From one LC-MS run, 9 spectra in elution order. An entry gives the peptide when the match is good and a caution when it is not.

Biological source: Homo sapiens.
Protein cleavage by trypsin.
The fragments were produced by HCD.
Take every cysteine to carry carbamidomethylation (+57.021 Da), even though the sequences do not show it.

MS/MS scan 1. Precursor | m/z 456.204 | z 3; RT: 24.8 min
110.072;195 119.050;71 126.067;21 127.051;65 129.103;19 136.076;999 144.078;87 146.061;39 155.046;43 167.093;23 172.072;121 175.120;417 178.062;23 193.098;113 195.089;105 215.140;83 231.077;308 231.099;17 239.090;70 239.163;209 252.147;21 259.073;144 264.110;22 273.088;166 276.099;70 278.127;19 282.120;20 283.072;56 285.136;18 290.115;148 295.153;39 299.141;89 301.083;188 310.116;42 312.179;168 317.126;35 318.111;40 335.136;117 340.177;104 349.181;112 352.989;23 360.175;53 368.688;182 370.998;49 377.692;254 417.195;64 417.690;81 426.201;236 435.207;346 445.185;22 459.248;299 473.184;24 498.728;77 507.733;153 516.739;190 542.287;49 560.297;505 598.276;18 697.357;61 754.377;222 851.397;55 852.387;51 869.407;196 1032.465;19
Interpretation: NGYYN[Deamidated]GHTFHR
ID confidence: 99%
Formula: C61H79N19O18; Intensity explained: 70%
Fragment ions:
110.072;195[immonium H] 119.050;71[n/a] 126.067;21[n/a] 127.051;65[n/a] 129.103;19[n/a] 136.076;999[immonium Y] 144.078;87[a2] 146.061;39[n/a] 155.046;43[b2-NH3] 167.093;23[internal GH-CO] 172.072;121[b2] 175.120;417[y1] 178.062;23[n/a] 193.098;113[n/a] 195.089;105[internal GH] 215.140;83[n/a] 231.077;308[n/a] 231.099;17[n/a] 239.090;70[n/a] 239.163;209[n/a] 252.147;21[n/a] 259.073;144[n/a] 264.110;22[n/a] 273.088;166[n/a] 276.099;70[n/a] 278.127;19[n/a] 282.120;20[n/a] 283.072;56[n/a] 285.136;18[internal FH] 290.115;148[n/a] 295.153;39[y2-NH3] 299.141;89[n/a] 301.083;188[n/a] 310.116;42[internal N[Deamidated]GH] 312.179;168[y2] 317.126;35[b3-H2O] 318.111;40[b3-NH3] 335.136;117[b3] 340.177;104[y5-H2O++] 349.181;112[y5++] 352.989;23[n/a] 360.175;53[n/a] 368.688;182[y6-H2O++] 370.998;49[n/a] 377.692;254[y6++] 417.195;64[n/a] 417.690;81[n/a] 426.201;236[y7-H2O++] 435.207;346[y7++] 445.185;22[n/a] 459.248;299[y3] 473.184;24[internal YN[Deamidated]GH] 498.728;77[n/a] 507.733;153[y8-H2O++] 516.739;190[y8++] 542.287;49[y4-H2O] 560.297;505[y4] 598.276;18[y9++] 697.357;61[y5] 754.377;222[y6] 851.397;55[y7-H2O] 852.387;51[n/a] 869.407;196[y7] 1032.465;19[y8]

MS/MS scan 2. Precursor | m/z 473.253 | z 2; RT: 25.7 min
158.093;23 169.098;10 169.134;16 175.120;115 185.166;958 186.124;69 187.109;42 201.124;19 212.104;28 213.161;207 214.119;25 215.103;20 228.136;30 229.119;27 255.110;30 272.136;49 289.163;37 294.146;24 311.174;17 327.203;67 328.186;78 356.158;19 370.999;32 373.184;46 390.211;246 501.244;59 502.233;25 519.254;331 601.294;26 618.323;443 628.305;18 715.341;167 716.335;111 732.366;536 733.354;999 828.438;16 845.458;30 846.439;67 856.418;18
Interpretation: VIN[Deamidated]VETNR
ID confidence: 90%
Formula: C39H68N12O15; Intensity explained: 78%
Fragment ions:
158.093;23[y1-NH3] 169.098;10[n/a] 169.134;16[n/a] 175.120;115[y1] 185.166;958[a2] 186.124;69[n/a] 187.109;42[internal N[Deamidated]V-CO] 201.124;19[internal IN[Deamidated]-CO] 212.104;28[n/a] 213.161;207[b2] 214.119;25[n/a] 215.103;20[internal N[Deamidated]V] 228.136;30[n/a] 229.119;27[internal IN[Deamidated]] 255.110;30[n/a] 272.136;49[y2-NH3] 289.163;37[y2] 294.146;24[n/a] 311.174;17[n/a] 327.203;67[n/a] 328.186;78[b3] 356.158;19[n/a] 370.999;32[n/a] 373.184;46[y3-NH3] 390.211;246[y3] 501.244;59[y4-H2O] 502.233;25[y4-NH3] 519.254;331[y4] 601.294;26[y5-NH3] 618.323;443[y5] 628.305;18[n/a] 715.341;167[y6-H2O] 716.335;111[n/a] 732.366;536[n/a] 733.354;999[y6] 828.438;16[n/a] 845.458;30[n/a] 846.439;67[y7] 856.418;18[n/a]

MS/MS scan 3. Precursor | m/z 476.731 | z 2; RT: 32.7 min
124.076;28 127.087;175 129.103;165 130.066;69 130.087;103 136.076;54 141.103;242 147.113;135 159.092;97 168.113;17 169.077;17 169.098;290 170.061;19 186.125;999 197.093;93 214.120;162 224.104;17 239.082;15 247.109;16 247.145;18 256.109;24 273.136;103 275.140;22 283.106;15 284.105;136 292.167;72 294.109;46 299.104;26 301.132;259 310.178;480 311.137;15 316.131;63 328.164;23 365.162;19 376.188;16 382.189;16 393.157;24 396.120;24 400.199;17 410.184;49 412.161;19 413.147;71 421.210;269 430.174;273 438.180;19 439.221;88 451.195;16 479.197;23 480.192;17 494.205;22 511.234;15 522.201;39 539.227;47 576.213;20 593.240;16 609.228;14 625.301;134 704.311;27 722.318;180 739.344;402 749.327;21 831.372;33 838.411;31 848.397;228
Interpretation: NVNWEYK
ID confidence: 99%
Formula: C44H61N11O13; Intensity explained: 69%
Fragment ions:
124.076;28[n/a] 127.087;175[n/a] 129.103;165[y1-H2O] 130.066;69[n/a] 130.087;103[y1-NH3] 136.076;54[immonium Y] 141.103;242[n/a] 147.113;135[y1] 159.092;97[immonium W] 168.113;17[n/a] 169.077;17[n/a] 169.098;290[n/a] 170.061;19[n/a] 186.125;999[a2] 197.093;93[b2-NH3] 214.120;162[b2] 224.104;17[n/a] 239.082;15[n/a] 247.109;16[n/a] 247.145;18[n/a] 256.109;24[n/a] 273.136;103[internal NW-CO] 275.140;22[n/a] 283.106;15[n/a] 284.105;136[n/a] 292.167;72[y2-H2O] 294.109;46[n/a] 299.104;26[n/a] 301.132;259[internal NW] 310.178;480[y2] 311.137;15[b3-NH3] 316.131;63[internal WE] 328.164;23[b3] 365.162;19[n/a] 376.188;16[n/a] 382.189;16[n/a] 393.157;24[n/a] 396.120;24[n/a] 400.199;17[internal VNW] 410.184;49[n/a] 412.161;19[internal NWE-H2O] 413.147;71[n/a] 421.210;269[y3-H2O] 430.174;273[internal NWE] 438.180;19[n/a] 439.221;88[y3] 451.195;16[n/a] 479.197;23[internal WEY] 480.192;17[n/a] 494.205;22[n/a] 511.234;15[n/a] 522.201;39[n/a] 539.227;47[n/a] 576.213;20[n/a] 593.240;16[internal NWEY] 609.228;14[n/a] 625.301;134[y4] 704.311;27[n/a] 722.318;180[y5-NH3] 739.344;402[y5] 749.327;21[n/a] 831.372;33[n/a] 838.411;31[y6] 848.397;228[n/a]

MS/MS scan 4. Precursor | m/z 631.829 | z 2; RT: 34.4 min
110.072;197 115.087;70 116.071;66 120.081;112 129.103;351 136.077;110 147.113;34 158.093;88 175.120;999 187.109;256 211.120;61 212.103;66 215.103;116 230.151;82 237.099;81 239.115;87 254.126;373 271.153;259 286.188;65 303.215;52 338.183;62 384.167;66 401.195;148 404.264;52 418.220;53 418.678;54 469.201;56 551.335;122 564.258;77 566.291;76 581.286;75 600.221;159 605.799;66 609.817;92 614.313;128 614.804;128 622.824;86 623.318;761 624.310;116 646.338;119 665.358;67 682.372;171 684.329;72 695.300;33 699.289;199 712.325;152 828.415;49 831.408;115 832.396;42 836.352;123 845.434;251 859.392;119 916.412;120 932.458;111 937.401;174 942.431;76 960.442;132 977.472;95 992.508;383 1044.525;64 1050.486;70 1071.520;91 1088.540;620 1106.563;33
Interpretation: NRFYMFTKR
ID confidence: 99%
Formula: C58H87N17O13S; Intensity explained: 61%
Fragment ions:
110.072;197[n/a] 115.087;70[n/a] 116.071;66[n/a] 120.081;112[immonium F] 129.103;351[n/a] 136.077;110[immonium Y] 147.113;34[n/a] 158.093;88[y1-NH3] 175.120;999[y1] 187.109;256[n/a] 211.120;61[n/a] 212.103;66[n/a] 215.103;116[n/a] 230.151;82[internal TK] 237.099;81[n/a] 239.115;87[n/a] 254.126;373[b2-NH3] 271.153;259[b2] 286.188;65[y2-NH3] 303.215;52[y2] 338.183;62[n/a] 384.167;66[n/a] 401.195;148[b3-NH3] 404.264;52[y3] 418.220;53[b3] 418.678;54[n/a] 469.201;56[n/a] 551.335;122[y4] 564.258;77[b4-NH3] 566.291;76[y8-NH3++] 581.286;75[b4] 600.221;159[n/a] 605.799;66[n/a] 609.817;92[n/a] 614.313;128[n/a] 614.804;128[n/a] 622.824;86[precursor-H2O++] 623.318;761[precursor-NH3++] 624.310;116[n/a] 646.338;119[n/a] 665.358;67[n/a] 682.372;171[y5] 684.329;72[a5] 695.300;33[b5-NH3] 699.289;199[n/a] 712.325;152[b5] 828.415;49[y6-NH3] 831.408;115[n/a] 832.396;42[n/a] 836.352;123[n/a] 845.434;251[y6] 859.392;119[b6] 916.412;120[n/a] 932.458;111[n/a] 937.401;174[n/a] 942.431;76[b7-H2O] 960.442;132[b7] 977.472;95[n/a] 992.508;383[y7] 1044.525;64[n/a] 1050.486;70[n/a] 1071.520;91[b8-NH3] 1088.540;620[b8] 1106.563;33[n/a]

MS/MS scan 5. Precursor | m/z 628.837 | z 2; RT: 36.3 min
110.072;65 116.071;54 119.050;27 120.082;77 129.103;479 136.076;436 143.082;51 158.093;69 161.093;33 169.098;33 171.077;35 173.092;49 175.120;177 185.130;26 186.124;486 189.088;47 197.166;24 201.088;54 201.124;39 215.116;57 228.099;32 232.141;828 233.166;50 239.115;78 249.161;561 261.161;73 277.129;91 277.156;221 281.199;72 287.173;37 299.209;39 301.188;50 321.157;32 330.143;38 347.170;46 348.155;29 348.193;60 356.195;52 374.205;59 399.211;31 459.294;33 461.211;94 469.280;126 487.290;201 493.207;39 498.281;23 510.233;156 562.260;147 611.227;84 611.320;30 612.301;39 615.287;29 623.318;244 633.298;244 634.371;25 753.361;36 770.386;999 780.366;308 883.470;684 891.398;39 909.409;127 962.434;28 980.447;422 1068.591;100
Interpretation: STGKIFIYDGR
ID confidence: 99%
Formula: C57H89N15O17; Intensity explained: 67%
Fragment ions:
110.072;65[n/a] 116.071;54[n/a] 119.050;27[n/a] 120.082;77[immonium F] 129.103;479[n/a] 136.076;436[immonium Y] 143.082;51[n/a] 158.093;69[y1-NH3] 161.093;33[a2] 169.098;33[n/a] 171.077;35[b2-H2O] 173.092;49[n/a] 175.120;177[y1] 185.130;26[n/a] 186.124;486[internal GK] 189.088;47[b2] 197.166;24[n/a] 201.088;54[n/a] 201.124;39[n/a] 215.116;57[y2-NH3] 228.099;32[b3-H2O] 232.141;828[y2] 233.166;50[internal IF-CO] 239.115;78[n/a] 249.161;561[internal IY-CO] 261.161;73[internal IF] 277.129;91[n/a] 277.156;221[internal IY] 281.199;72[n/a] 287.173;37[internal TGK] 299.209;39[internal GKI] 301.188;50[n/a] 321.157;32[n/a] 330.143;38[y3-NH3] 347.170;46[y3] 348.155;29[n/a] 348.193;60[n/a] 356.195;52[b4-H2O] 374.205;59[b4] 399.211;31[n/a] 459.294;33[a5] 461.211;94[n/a] 469.280;126[b5-H2O] 487.290;201[b5] 493.207;39[y4-NH3] 498.281;23[n/a] 510.233;156[y4] 562.260;147[n/a] 611.227;84[n/a] 611.320;30[n/a] 612.301;39[n/a] 615.287;29[n/a] 623.318;244[y5] 633.298;244[n/a] 634.371;25[n/a] 753.361;36[y6-NH3] 770.386;999[y6] 780.366;308[n/a] 883.470;684[y7] 891.398;39[n/a] 909.409;127[n/a] 962.434;28[n/a] 980.447;422[n/a] 1068.591;100[y9]

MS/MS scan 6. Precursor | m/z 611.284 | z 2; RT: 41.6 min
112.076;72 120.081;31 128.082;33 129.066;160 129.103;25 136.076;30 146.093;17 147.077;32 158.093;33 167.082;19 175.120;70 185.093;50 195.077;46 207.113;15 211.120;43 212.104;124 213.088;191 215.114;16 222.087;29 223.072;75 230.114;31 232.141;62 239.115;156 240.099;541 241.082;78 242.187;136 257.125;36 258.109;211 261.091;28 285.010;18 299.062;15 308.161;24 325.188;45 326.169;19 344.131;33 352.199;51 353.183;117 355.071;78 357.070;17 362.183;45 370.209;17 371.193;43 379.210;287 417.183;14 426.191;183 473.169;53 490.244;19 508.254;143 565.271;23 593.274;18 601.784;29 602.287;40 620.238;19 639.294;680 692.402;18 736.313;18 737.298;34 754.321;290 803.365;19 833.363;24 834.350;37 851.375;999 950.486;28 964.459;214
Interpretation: Q[Deamidated]QLPDMEFGR
ID confidence: 80%
Alternative assignments: QQ[Deamidated]LPDMEFGR, probability 20%
Localization is not certain.
Fragment ions for the leading candidate:
112.076;72[n/a] 120.081;31[immonium F] 128.082;33[n/a] 129.066;160[n/a] 129.103;25[n/a] 136.076;30[n/a] 146.093;17[n/a] 147.077;32[n/a] 158.093;33[y1-NH3] 167.082;19[n/a] 175.120;70[y1] 185.093;50[internal PD-CO] 195.077;46[n/a] 207.113;15[n/a] 211.120;43[n/a] 212.104;124[n/a] 213.088;191[internal PD] 215.114;16[y2-NH3] 222.087;29[n/a] 223.072;75[n/a] 230.114;31[a2] 232.141;62[y2] 239.115;156[n/a] 240.099;541[b2-H2O] 241.082;78[b2-NH3] 242.187;136[n/a] 257.125;36[n/a] 258.109;211[b2] 261.091;28[internal ME] 285.010;18[n/a] 299.062;15[n/a] 308.161;24[n/a] 325.188;45[n/a] 326.169;19[n/a] 344.131;33[internal PDM] 352.199;51[n/a] 353.183;117[b3-H2O] 355.071;78[n/a] 357.070;17[n/a] 362.183;45[y3-NH3] 370.209;17[n/a] 371.193;43[b3] 379.210;287[y3] 417.183;14[y7-H2O++] 426.191;183[y7++] 473.169;53[internal PDME] 490.244;19[y4-H2O] 508.254;143[y4] 565.271;23[n/a] 593.274;18[n/a] 601.784;29[n/a] 602.287;40[n/a] 620.238;19[internal PDMEF] 639.294;680[y5] 692.402;18[n/a] 736.313;18[y6-H2O] 737.298;34[y6-NH3] 754.321;290[y6] 803.365;19[n/a] 833.363;24[y7-H2O] 834.350;37[y7-NH3] 851.375;999[y7] 950.486;28[n/a] 964.459;214[y8]

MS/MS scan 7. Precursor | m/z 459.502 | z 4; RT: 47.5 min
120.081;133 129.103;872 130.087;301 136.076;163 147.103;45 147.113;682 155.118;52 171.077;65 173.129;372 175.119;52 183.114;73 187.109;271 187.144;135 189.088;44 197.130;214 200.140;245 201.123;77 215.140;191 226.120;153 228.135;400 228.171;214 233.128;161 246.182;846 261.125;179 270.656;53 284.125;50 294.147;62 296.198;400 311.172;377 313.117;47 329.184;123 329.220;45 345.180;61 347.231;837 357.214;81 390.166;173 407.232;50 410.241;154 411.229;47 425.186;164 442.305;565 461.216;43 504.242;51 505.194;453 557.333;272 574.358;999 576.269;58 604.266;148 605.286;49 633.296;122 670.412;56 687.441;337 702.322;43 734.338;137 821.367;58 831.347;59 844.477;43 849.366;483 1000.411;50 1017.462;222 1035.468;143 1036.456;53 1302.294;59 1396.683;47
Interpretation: TDKPYEDVSIINITVK
ID confidence: 99%
Formula: C82H135N19O28; Intensity explained: 84%
Fragment ions:
120.081;133[n/a] 129.103;872[y1-H2O] 130.087;301[y1-NH3] 136.076;163[immonium Y] 147.103;45[n/a] 147.113;682[y1] 155.118;52[n/a] 171.077;65[n/a] 173.129;372[internal SI-CO] 175.119;52[n/a] 183.114;73[internal SI-H2O] 187.109;271[internal VS] 187.144;135[internal IT-CO] 189.088;44[a2] 197.130;214[internal IT-H2O] 200.140;245[internal IN-CO] 201.123;77[internal SI] 215.140;191[internal IT] 226.120;153[n/a] 228.135;400[internal IN] 228.171;214[y2-H2O] 233.128;161[internal PY-CO] 246.182;846[y2] 261.125;179[internal PY] 270.656;53[n/a] 284.125;50[n/a] 294.147;62[b5-H2O++] 296.198;400[n/a] 311.172;377[internal NIT-H2O] 313.117;47[n/a] 329.184;123[internal NIT] 329.220;45[y3-H2O] 345.180;61[b3] 347.231;837[y3] 357.214;81[n/a] 390.166;173[internal PYE] 407.232;50[n/a] 410.241;154[n/a] 411.229;47[n/a] 425.186;164[b7++] 442.305;565[y4-H2O] 461.216;43[n/a] 504.242;51[n/a] 505.194;453[internal PYED] 557.333;272[y5-NH3] 574.358;999[y5] 576.269;58[n/a] 604.266;148[internal PYEDV] 605.286;49[n/a] 633.296;122[n/a] 670.412;56[y6-NH3] 687.441;337[y6] 702.322;43[n/a] 734.338;137[b6] 821.367;58[a7] 831.347;59[n/a] 844.477;43[n/a] 849.366;483[b7] 1000.411;50[n/a] 1017.462;222[b9-H2O] 1035.468;143[b9] 1036.456;53[n/a] 1302.294;59[n/a] 1396.683;47[n/a]

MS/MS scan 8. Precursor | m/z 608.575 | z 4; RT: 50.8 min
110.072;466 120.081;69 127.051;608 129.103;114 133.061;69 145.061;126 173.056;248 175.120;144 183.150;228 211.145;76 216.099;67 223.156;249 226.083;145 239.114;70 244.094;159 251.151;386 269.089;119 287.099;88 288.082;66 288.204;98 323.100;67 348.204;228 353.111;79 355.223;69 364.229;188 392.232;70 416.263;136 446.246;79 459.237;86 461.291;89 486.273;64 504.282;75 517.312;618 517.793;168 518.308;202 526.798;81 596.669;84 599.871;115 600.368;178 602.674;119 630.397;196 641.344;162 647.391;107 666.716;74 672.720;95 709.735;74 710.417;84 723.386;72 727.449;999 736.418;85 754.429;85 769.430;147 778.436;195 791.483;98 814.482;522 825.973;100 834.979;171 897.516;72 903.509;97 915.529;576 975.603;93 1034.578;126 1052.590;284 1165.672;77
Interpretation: GDNQ[Deamidated]PLHIFDKLHTSPLTQIR
ID confidence: 65%
Alternative assignments: GDN[Deamidated]QPLHIFDKLHTSPLTQIR, probability 30%
Localization is not certain.
Fragment ions for the leading candidate:
110.072;466[immonium H] 120.081;69[immonium F] 127.051;608[n/a] 129.103;114[n/a] 133.061;69[n/a] 145.061;126[a2] 173.056;248[b2] 175.120;144[y1] 183.150;228[internal PL-CO] 211.145;76[internal PL] 216.099;67[internal NQ[Deamidated]-CO] 223.156;249[internal LH-CO] 226.083;145[n/a] 239.114;70[internal HT] 244.094;159[internal NQ[Deamidated]] 251.151;386[internal LH] 269.089;119[b3-H2O] 287.099;88[b3] 288.082;66[n/a] 288.204;98[y2] 323.100;67[n/a] 348.204;228[internal PLH] 353.111;79[n/a] 355.223;69[y6-H2O++] 364.229;188[y6++] 392.232;70[n/a] 416.263;136[y3] 446.246;79[n/a] 459.237;86[n/a] 461.291;89[internal PLHI] 486.273;64[n/a] 504.282;75[internal IFDK] 517.312;618[y4] 517.793;168[y9-H2O++] 518.308;202[n/a] 526.798;81[y9++] 596.669;84[n/a] 599.871;115[n/a] 600.368;178[n/a] 602.674;119[y15+++] 630.397;196[y5] 641.344;162[n/a] 647.391;107[y11++] 666.716;74[n/a] 672.720;95[y17+++] 709.735;74[n/a] 710.417;84[y6-NH3] 723.386;72[internal PLHIFD] 727.449;999[y6] 736.418;85[n/a] 754.429;85[n/a] 769.430;147[y13-H2O++] 778.436;195[y13++] 791.483;98[n/a] 814.482;522[y7] 825.973;100[y14-H2O++] 834.979;171[y14++] 897.516;72[y8-H2O] 903.509;97[y15++] 915.529;576[y8] 975.603;93[n/a] 1034.578;126[y9-H2O] 1052.590;284[y9] 1165.672;77[y10]

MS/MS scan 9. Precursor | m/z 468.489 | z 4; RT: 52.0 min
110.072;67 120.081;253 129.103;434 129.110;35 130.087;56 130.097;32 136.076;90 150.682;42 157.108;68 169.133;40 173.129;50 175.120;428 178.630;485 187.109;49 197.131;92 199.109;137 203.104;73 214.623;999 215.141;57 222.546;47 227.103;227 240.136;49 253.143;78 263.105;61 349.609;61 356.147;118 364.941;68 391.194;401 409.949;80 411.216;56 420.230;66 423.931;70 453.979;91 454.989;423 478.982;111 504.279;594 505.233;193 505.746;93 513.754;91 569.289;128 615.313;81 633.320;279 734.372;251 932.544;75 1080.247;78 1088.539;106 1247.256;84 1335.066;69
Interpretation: RRDPEEPEKTELSER
ID confidence: 99%
Formula: C76H127N25O30; Intensity explained: 52%
Fragment ions:
110.072;67[n/a] 120.081;253[n/a] 129.103;434[n/a] 129.110;35[n/a] 130.087;56[n/a] 130.097;32[n/a] 136.076;90[n/a] 150.682;42[n/a] 157.108;68[b2++] 169.133;40[n/a] 173.129;50[n/a] 175.120;428[y1] 178.630;485[n/a] 187.109;49[n/a] 197.131;92[n/a] 199.109;137[internal PE-CO] 203.104;73[n/a] 214.623;999[b3++] 215.141;57[n/a] 222.546;47[n/a] 227.103;227[internal PE] 240.136;49[n/a] 253.143;78[n/a] 263.105;61[n/a] 349.609;61[n/a] 356.147;118[internal PEE] 364.941;68[n/a] 391.194;401[y3] 409.949;80[n/a] 411.216;56[b3-NH3] 420.230;66[n/a] 423.931;70[n/a] 453.979;91[n/a] 454.989;423[n/a] 478.982;111[n/a] 504.279;594[y4] 505.233;193[b8++] 505.746;93[n/a] 513.754;91[n/a] 569.289;128[b9++] 615.313;81[y5-H2O] 633.320;279[y5] 734.372;251[y6] 932.544;75[n/a] 1080.247;78[n/a] 1088.539;106[n/a] 1247.256;84[n/a] 1335.066;69[n/a]